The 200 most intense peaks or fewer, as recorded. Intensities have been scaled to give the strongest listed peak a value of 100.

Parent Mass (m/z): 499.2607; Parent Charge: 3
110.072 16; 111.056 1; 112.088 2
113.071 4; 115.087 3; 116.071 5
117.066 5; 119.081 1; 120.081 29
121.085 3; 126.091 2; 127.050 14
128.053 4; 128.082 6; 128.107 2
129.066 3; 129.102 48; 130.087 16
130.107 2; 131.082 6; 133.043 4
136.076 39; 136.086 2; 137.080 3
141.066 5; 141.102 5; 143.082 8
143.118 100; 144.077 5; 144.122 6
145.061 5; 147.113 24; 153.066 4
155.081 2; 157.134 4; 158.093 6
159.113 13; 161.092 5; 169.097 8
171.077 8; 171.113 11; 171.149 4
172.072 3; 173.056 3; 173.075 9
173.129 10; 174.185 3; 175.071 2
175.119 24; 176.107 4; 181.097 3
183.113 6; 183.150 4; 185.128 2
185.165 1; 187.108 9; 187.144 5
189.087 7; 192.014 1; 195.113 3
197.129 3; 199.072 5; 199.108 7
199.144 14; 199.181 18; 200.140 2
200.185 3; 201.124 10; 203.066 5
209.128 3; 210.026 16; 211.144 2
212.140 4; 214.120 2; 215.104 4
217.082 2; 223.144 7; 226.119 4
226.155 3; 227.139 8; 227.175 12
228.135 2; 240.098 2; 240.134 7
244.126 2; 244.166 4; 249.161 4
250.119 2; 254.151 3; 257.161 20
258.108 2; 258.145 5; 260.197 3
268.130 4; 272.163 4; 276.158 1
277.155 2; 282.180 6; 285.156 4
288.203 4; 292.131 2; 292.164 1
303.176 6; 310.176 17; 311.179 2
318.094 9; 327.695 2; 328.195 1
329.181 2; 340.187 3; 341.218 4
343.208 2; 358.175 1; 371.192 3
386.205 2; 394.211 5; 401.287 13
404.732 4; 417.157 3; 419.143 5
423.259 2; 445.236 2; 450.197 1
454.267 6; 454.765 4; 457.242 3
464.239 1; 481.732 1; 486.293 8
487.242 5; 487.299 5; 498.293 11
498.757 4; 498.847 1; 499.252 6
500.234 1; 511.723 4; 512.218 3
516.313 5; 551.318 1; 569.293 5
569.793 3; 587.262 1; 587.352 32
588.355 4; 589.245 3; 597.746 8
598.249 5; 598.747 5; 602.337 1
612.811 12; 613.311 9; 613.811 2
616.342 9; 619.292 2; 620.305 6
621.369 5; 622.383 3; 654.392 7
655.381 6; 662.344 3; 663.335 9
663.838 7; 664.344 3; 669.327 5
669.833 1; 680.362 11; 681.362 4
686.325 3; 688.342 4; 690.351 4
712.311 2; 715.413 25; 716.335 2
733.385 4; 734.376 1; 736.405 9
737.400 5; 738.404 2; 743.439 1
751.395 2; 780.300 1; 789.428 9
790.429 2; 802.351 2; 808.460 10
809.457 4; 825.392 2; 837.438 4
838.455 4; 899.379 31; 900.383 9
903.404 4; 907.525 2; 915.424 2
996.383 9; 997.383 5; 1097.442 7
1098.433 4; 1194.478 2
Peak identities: 147.113 y1+, 310.176 y2+, 423.259 y3+, 551.318 y4+, 680.362 y5+, 808.460 y6+, 404.732 y6++, 907.525 y7+, 454.267 y7++, 569.293 y9++, 612.811 y10++, 663.335 y11++, 171.113 b1+, 272.163 b2+, 589.245 b5+, 129.102 y1-H2O+, 130.087 y1-NH3+, 292.164 y2-H2O+, 254.151 b2-H2O+, 143.118 a1+, 244.166 a2+, 318.094 internal SDD, 371.192 internal EQI, 386.205 internal KEQ, 419.143 internal TSDD, 136.076 immonium Y, 130.107 y1-H2O+ 13C, 137.080 immonium Y 13C, 144.122 a1+ 13C, 311.179 y2+ 13C, 454.765 y7++ 13C, 569.793 y9++ 13C, 613.311 y10++ 13C, 613.811 y10++ 13C2, 663.838 y11++ 13C, 664.344 y11++ 13C2, 681.362 y5+ 13C, 809.457 y6+ 13C
First choice: [Carbamidomethyl]-LTSDDVKEQIYK, 85%
Modified residues: carbamidomethylation on the N-terminus; Elemental formula: C65H106N16O24; Error: +2.5 ppm; Matched intensity: 32%; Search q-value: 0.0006

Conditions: Sample source (organism): Homo sapiens. Sample details: strain: THP-1; material: nuclear lysate; treatment: anti-QKI5 immunoprecipitation. Protein cleavage by trypsin. Data were collected with HCD fragmentation on Q Exactive.